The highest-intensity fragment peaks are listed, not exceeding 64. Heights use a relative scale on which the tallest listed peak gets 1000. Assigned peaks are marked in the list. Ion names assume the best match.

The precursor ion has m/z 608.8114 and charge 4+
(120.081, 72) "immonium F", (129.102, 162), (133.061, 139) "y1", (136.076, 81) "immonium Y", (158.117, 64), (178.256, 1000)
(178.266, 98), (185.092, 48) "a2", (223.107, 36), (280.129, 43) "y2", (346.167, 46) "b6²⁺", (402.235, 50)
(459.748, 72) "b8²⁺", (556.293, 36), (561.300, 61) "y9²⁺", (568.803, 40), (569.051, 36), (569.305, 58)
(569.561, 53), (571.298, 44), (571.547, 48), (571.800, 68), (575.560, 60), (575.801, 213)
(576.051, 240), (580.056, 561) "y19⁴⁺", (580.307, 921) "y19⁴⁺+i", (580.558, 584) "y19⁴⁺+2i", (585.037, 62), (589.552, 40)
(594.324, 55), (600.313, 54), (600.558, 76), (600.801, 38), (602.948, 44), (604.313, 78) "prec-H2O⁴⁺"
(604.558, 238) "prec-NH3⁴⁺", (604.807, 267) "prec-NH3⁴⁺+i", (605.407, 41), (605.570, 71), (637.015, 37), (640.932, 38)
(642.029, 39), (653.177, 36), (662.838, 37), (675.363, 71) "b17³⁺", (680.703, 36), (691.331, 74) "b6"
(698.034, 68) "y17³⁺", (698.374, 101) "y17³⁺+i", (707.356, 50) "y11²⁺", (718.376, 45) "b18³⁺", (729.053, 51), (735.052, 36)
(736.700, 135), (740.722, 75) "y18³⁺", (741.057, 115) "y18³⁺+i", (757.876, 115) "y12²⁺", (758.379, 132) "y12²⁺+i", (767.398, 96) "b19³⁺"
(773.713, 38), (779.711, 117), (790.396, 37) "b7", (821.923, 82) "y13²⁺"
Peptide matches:
- DPQGRHVKTYEVSLREKEFN	confident, 99%
Theoretical neutral mass: 2431.2244 Da
Precursor error: -3.3 ppm
Intensity explained: 56%
Protein's organism: Homo sapiens
Measured neutral mass: 2431.216 Da

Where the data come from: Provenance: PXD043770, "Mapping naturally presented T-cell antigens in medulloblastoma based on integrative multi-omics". This sample is of Homo sapiens origin. Experimental condition: material: brain tumor tissue; clinical group: medulloblastoma; extract: HLA class II immunoprecipitation (Tü39 and L243). Peptides analyzed as is, no protease digest. Instrument: Orbitrap Fusion Lumos, HCD.